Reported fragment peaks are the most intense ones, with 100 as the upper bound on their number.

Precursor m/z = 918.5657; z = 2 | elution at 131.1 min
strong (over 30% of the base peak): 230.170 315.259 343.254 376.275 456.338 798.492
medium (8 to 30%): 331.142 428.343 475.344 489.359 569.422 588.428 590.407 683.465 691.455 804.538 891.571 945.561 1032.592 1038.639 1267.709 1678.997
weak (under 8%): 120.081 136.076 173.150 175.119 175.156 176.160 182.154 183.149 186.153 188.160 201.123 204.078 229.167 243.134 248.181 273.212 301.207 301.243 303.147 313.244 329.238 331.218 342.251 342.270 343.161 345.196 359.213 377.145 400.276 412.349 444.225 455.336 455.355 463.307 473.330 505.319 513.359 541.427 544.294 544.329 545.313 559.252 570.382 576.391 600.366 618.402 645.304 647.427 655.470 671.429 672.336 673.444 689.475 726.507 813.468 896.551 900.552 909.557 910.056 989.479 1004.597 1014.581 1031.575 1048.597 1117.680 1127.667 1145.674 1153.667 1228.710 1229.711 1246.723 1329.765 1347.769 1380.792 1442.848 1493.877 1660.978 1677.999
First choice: [TMT6plex]-IILNDFSLTTLK[TMT6plex]
Confidence: near certain, 99%
Modified residues: a TMT 6/10/11-plex tag on the N-terminus and a TMT 6/10/11-plex tag on K12 | Chemical formula: C80[13C]8H148N16[15N]2O23 | Theoretical neutral mass: 1835.1174 Da | Precursor error: -0.3 ppm | Bonds covered: 11 of 11 | Species: Drosophila melanogaster
Ions assigned: y1 376.275, y2 489.359, y3 590.407, y4 691.455, y5 804.538, y6 891.571, y7 1038.639, y8 1153.667, y9 1267.709, y10 1380.792, y11 1493.877, b1 343.254, b2 456.338, b3 569.422, b4 683.465, b5 798.492, b6 945.561, b7 1032.592, b8 1145.674, b9 1246.723, b10 1347.769, y4-H2O 673.444, b7-H2O 1014.581, b8-H2O 1127.667, b9-H2O 1228.710, b10-H2O 1329.765, b11-H2O 1442.848, a1 315.259, a2 428.343, a3 541.427, a4 655.470, a7 1004.597, a8 1117.680, prec-H2O 2+ 909.557, prec-NH3 2+ 910.056, internal SL 201.123, internal LND 343.161, internal NDF 377.145, immonium F 120.081, whole tag 230.170, b9-H2O 13C 1229.711

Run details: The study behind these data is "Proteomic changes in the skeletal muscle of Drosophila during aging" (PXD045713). This sample is of Drosophila melanogaster origin. The enzyme used for digestion was trypsin. Note that the data were acquired on Orbitrap Fusion with HCD fragmentation.